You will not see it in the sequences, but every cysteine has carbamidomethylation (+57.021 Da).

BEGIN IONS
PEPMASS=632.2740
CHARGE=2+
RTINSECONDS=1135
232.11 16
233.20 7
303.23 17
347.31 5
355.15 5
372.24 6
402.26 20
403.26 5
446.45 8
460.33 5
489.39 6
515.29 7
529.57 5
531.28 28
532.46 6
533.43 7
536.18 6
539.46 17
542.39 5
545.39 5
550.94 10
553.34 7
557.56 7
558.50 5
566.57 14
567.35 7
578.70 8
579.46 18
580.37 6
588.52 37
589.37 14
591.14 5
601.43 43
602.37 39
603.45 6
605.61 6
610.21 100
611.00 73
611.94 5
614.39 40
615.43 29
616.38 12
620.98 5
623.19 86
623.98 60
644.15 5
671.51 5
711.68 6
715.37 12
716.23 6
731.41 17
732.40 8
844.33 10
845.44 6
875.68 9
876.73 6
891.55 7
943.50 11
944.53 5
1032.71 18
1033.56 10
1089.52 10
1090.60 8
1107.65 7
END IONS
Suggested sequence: EGWCEAEVQR (confident, 99%)
Modified residues: only the fixed ones
Theoretical neutral mass: 1262.5350 Da
Error: -1.2 ppm
Intensity explained: 33%
Bond coverage: 8 of 9
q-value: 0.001
From protein: Uncharacterized protein (Tb06.3A7.1244, Q585A6)
Taxon: Trypanosoma brucei
Stretches of unproven order: E1-G2
Fragment annotation: 303.23 [y2], 355.15 [b3-H2O], 402.26 [y3], 403.26 [y3 M+1], 446.45 [y7²⁺], 515.29 [b4-H2O], 531.28 [y4], 532.46 [y4 M+1], 539.46 [y8²⁺], 602.37 [y5], 603.45 [y5 M+1], 623.19 [precursor-H2O²⁺], 715.37 [b6-H2O], 716.23 [b6-H2O M+1], 731.41 [y6], 732.40 [y6 M+1], 844.33 [b7-H2O], 845.44 [b7-H2O M+1], 891.55 [y7], 1089.52 [b9], 1090.60 [b9 M+1]

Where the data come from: Material from Trypanosoma brucei brucei TREU927 was analysed. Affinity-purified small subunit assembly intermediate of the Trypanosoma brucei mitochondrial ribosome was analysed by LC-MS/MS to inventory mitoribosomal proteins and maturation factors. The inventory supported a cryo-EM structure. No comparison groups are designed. Sample conditions: strain: TREU927; material: affinity-purified mitoribosomal small subunit assembly intermediate. Digestion of the proteins employed trypsin. Measured on LTQ Orbitrap Elite. Expect fragment mass errors of up to 0.5 m/z.